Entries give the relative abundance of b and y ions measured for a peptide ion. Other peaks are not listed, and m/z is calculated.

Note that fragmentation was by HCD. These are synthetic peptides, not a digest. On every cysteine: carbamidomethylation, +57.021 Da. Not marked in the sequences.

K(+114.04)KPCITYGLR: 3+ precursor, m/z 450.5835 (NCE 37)
175.119	539	y1
254.648	30	y4^2
288.203	210	y2
345.224	579	y3
371.240	40	b2
490.255	120	y8^2
508.288	899	y4
554.303	100	y9^2
609.336	999	y5
628.324	50	b4
722.420	210	y6
882.450	210	y7
979.503	639	y8

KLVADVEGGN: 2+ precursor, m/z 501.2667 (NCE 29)
133.061	929	y1
190.082	90	y2
242.186	60	b2
247.104	330	y3
313.697	90	b6^2
341.255	509	b3
376.146	170	y4
378.219	230	b7^2
406.729	230	b8^2
412.292	300	b4
475.215	80	y5
527.319	549	b5
626.387	909	b6
755.430	999	b7
812.451	190	b8
869.473	490	b9

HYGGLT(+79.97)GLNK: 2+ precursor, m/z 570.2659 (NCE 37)
147.113	480	y1
261.156	809	y2
301.130	999	b2
358.151	80	b3
374.240	80	y3
415.172	140	b4
431.261	180	y4
528.257	160	b5
782.381	90	y7

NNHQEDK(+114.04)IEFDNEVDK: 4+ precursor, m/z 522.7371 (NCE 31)
147.113	529	y1
262.140	999	y2
302.650	50	y5^2
361.208	839	y3
366.152	90	b3
433.698	90	y7^2
490.251	410	y4
490.713	160	b7^2
494.211	70	b4
547.255	90	b8^2
554.761	100	y9^2
604.294	639	y5
611.776	190	b9^2
623.253	130	b5
675.830	60	y10^2
719.321	509	y6
738.280	300	b6
742.824	120	b11^2
866.389	400	y7
980.418	110	b7
995.432	260	y8

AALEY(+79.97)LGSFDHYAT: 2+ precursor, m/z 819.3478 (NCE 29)
120.066	30	y1
143.081	310	b2
191.103	50	y2
256.166	739	b3
385.208	480	b4
491.225	190	y4
606.252	90	y5
627.247	50	y10^2
628.238	460	b5
642.768	60	b11^2
691.769	70	y11^2
741.322	180	b6
748.311	310	y12^2
753.320	170	y6
840.352	260	y7
897.374	999	y8
1010.458	619	y9
1253.487	869	y10
1382.530	350	y11

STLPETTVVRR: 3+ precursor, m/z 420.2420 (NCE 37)
175.119	450	y1
189.087	210	b2
265.182	10	y4^2
302.171	10	b3
315.706	50	y5^2
331.220	20	y2
366.230	390	y6^2
430.288	50	y3
430.751	270	y7^2
479.277	999	y8^2
528.266	10	b5
529.357	30	y4
535.819	110	y9^2
630.405	40	y5
731.452	70	y6
860.495	40	y7

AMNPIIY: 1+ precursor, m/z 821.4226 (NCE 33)
203.085	240	b2
295.165	350	y2
317.128	989	b3
414.181	999	b4
505.302	470	y4
527.265	490	b5
640.349	150	b6

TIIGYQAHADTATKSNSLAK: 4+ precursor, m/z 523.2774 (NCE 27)
147.113	30	y1
215.139	190	b2
218.150	10	y2
374.222	10	y7^2
424.745	10	y8^2
510.788	80	y10^2
514.934	20	y15^3
569.288	80	y16^3
588.295	400	y17^3
603.820	30	y12^2
619.341	50	y6
625.990	999	y18^3
672.349	90	y13^2
707.868	100	y14^2
747.436	20	y7
771.897	60	y15^2
848.484	20	y8
853.429	50	y16^2
881.940	140	y17^2

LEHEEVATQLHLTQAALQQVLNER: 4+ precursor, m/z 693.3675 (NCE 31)
175.119	70	y1
304.162	30	y2
315.682	20	y5^2
380.193	30	b3
418.204	150	y3
443.741	30	y7^2
500.283	30	y8^2
509.235	30	b4
531.289	480	y4
567.625	30	b15^3
591.304	30	b16^3
630.357	320	y5
638.278	50	b5
644.320	70	b11^2
700.862	50	b12^2
714.371	60	b19^3
737.346	60	b6
747.394	50	b20^3
751.386	80	b13^2
758.416	460	y6
808.384	40	b7
815.415	240	b14^2
850.934	619	b15^2
886.452	999	b16^2
909.431	20	b8
942.994	180	b17^2
999.558	40	y8
1007.024	50	b18^2
1037.490	20	b9
1150.574	20	b10

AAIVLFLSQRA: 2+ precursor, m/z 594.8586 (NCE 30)
143.081	70	b2
246.156	50	y2
256.166	749	b3
355.234	470	b4
374.215	100	y3
461.247	450	y4
468.318	120	b5
574.331	440	y5
615.386	80	b6
721.399	999	y6
834.483	889	y7
933.552	420	y8
1046.636	50	y9

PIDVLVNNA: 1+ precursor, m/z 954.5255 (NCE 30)
211.144	110	b2
318.141	60	y3
326.171	859	b3
425.239	999	b4
538.324	639	b5
637.392	160	b6
751.435	30	b7
865.478	30	b8

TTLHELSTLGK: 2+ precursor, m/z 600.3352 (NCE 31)
147.113	220	y1
203.103	240	b2
204.134	569	y2
317.218	150	y3
418.266	100	y4
442.745	999	y8^2
453.246	180	b4
499.287	490	y9^2
505.298	150	y5
549.811	160	y10^2
582.288	240	b5
618.382	310	y6
695.372	180	b6
747.425	659	y7
782.404	80	b7
883.452	110	b8
884.484	619	y8
997.568	220	y9
1053.557	30	b10

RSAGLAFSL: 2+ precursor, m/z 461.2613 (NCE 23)
132.102	230	y1
219.134	669	y2
278.664	50	b6^2
352.198	100	b7^2
366.202	90	y3
395.714	180	b8^2
437.239	10	y4
485.283	150	b5
556.320	629	b6
703.389	999	b7
790.421	380	b8